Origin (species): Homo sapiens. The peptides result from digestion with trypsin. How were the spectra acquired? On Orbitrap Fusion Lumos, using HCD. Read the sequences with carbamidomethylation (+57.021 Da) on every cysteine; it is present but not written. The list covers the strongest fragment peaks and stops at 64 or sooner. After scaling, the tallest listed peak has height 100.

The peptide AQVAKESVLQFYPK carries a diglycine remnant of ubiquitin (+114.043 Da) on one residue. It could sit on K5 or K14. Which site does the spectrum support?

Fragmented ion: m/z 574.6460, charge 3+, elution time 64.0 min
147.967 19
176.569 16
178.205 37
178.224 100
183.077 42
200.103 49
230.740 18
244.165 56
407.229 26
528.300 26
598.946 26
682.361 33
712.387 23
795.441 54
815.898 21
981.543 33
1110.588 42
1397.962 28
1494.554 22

ion(s): y2 at 244.165, y8 at 981.543 and y9 at 1110.588 | fits: K5 | does not fit: K14. K5 is the site: AQVAK[+114.0429]ESVLQFYPK.

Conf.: 0.99
Fragment matches:
y2	244.165
y3	407.229
y5	682.361
y6	795.441
y8	981.543
y9	1110.588
y11++	712.387
b2	200.103
b2-NH3	183.077